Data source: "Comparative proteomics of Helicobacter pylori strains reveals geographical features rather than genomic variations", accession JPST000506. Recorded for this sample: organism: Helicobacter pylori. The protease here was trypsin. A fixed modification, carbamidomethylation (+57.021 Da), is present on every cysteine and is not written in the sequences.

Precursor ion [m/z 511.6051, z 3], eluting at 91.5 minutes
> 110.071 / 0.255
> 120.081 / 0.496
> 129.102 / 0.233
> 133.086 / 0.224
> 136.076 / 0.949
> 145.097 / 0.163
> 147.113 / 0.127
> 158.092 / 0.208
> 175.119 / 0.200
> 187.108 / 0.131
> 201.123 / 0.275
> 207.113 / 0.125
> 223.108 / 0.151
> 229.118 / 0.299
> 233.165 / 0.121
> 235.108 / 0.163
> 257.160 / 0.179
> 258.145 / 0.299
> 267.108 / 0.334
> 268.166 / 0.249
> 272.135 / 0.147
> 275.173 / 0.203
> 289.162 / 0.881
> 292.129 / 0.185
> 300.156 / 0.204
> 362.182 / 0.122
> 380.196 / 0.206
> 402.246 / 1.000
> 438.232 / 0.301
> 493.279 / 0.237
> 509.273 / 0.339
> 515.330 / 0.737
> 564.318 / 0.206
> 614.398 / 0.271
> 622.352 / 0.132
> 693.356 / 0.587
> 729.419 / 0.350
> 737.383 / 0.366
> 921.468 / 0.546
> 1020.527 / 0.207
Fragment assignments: y1 +K 147.113, y2 +Q 275.173, y3 +Y 438.232, y4 +A 509.273, y5 +L 622.352, y6 +D 737.383, y1-H2O 129.102, y2-H2O 257.160, y2-NH3 258.145, b3-H2O 268.166, a2 145.097, internal DLA 300.156, immonium F 120.081, immonium Y 136.076
Top candidate: ATLFSYLDLAYQK
Estimated probability: 99%
Modifications: none; Monoisotopic mass: 1531.7922 Da; Precursor mass error: +0.8 ppm; Bonds covered: 6 of 12; Measured neutral mass: 1531.793 Da; Order not shown by the fragments: A1-L7